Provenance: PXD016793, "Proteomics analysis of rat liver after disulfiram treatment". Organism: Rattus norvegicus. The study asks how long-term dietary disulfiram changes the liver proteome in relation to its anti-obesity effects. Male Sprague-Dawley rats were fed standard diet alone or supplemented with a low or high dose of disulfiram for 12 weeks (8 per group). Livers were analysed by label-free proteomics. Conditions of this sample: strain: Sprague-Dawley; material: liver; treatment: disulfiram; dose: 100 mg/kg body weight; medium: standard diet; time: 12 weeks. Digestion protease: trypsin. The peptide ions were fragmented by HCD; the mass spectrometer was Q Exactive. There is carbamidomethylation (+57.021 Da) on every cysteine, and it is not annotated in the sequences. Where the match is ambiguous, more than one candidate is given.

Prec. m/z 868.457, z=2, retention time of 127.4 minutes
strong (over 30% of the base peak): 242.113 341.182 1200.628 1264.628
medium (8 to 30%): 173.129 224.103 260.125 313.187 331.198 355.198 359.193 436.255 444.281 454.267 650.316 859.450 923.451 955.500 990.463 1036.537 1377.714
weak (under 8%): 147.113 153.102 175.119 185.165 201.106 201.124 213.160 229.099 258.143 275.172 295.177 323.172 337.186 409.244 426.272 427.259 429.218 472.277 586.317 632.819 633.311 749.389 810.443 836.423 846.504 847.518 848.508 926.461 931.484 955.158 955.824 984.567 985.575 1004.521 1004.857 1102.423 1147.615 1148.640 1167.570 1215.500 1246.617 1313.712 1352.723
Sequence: GTTVLPMLSSVM[Oxidation]LDQK
P(correct): 0.99
Mods: oxidation on M12
Formula: C74H130N18O25S2
Matched intensity: 68%
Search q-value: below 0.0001
Labelled peaks: y1 at 147.113, y2 at 275.172, y5 at 650.316, y6 at 749.389, y7 at 836.423, y8 at 923.451, y9 at 1036.537, y10 at 1167.570, y11 at 1264.628, y11²⁺ at 632.819, y12 at 1377.714, b3 at 260.125, b4 at 359.193, b5 at 472.277, y2-NH3 at 258.143, y5-CH4SO at 586.317, y11-CH4SO at 1200.628, y11-H2O at 1246.617, y12-CH4SO at 1313.712, b3-H2O at 242.113, b4-H2O at 341.182, b5-H2O at 454.267, a4 at 331.198, a5 at 444.281, precursor-H2O²⁺ at 859.450, int(TV-CO) at 173.129, int(VL-CO) at 185.165, int(PM-CO) at 201.106, int(TV) at 201.124, int(VL) at 213.160, int(PM) at 229.099, int(PMLS) at 429.218